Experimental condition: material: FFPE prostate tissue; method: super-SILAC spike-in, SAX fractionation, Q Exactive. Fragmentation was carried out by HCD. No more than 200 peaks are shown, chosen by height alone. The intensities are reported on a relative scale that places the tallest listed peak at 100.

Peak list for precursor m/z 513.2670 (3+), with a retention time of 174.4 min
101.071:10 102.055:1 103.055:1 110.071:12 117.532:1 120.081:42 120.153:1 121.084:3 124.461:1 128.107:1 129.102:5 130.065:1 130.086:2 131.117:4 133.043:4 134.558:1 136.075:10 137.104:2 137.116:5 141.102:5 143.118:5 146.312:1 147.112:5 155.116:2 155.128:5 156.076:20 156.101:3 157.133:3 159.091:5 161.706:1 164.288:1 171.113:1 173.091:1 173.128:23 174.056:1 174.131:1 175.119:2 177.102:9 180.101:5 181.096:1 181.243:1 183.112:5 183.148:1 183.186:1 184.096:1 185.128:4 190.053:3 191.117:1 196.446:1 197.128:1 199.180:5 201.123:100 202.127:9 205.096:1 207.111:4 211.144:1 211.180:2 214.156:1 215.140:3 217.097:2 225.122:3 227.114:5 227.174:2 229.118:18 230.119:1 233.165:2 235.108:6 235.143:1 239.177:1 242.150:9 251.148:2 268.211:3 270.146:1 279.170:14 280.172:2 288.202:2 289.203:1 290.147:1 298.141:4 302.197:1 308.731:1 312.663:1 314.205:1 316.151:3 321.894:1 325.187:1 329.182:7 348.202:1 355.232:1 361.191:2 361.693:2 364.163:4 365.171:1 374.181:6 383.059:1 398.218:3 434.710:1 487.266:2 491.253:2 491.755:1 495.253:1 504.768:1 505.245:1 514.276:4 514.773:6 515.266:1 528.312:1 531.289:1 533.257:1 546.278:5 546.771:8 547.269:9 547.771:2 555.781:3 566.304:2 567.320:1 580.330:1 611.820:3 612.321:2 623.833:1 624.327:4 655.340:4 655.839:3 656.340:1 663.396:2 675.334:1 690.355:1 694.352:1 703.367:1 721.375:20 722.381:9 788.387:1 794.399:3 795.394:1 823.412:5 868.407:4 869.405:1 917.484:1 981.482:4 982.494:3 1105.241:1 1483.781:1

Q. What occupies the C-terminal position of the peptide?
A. It is histidine (H).

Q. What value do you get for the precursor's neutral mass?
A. 1536.779 Da, i.e. (m/z − 1.00728) × 3.

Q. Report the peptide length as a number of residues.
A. The peptide is 13 residues long.

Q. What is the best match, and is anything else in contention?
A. DLSLQLM(+15.99)PHIFAH
Confidence in the match: 0.99
Could also be: none in contention

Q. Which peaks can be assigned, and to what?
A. y1 156.076; y2 227.114; y3 374.181; y4 487.266; y5 624.327; y5 2+ 312.663; y6 721.375; y6 2+ 361.191; y7 868.407; y7 2+ 434.710; y8 981.482; y8 2+ 491.253; y10 2+ 611.820; y11 2+ 655.340; b2 229.118; b3 316.151; y9-NH3 2+ 546.771; y12-NH3 2+ 703.367; b3-H2O 298.141; a2 201.123; internal LQ-CO 214.156; internal LQ 242.150; internal HI 251.148; internal LSL 314.205; internal SLQ 329.182; internal PHI 348.202; internal LQL 355.232; internal HIF 398.218; internal PHIFA 566.304; Imm-Q 101.071; Imm-H 110.071; Imm-F 120.081; Imm-F isotope 121.084; a2 isotope 202.127; b2 isotope 230.119; y6 2+ isotope 361.693; y8 2+ isotope 491.755; y9-NH3 2+ isotope 547.269; y9-NH3 2+ 2nd isotope 547.771; y10 2+ isotope 612.321; y11 2+ isotope 655.839; y11 2+ 2nd isotope 656.340; y6 isotope 722.381; y7 isotope 869.405

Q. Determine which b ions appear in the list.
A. b2 and b3.

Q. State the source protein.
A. Threonine synthase-like 1 (THNSL1, Q8IYQ7), residues 352 to 364.

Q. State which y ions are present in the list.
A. y1, y2, y3, y4, y5, y6, y7, y8, y10 and y11.

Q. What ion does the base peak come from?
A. The peak at m/z 201.123 is a2: the first 2 residues (DL), charge 1+, minus CO.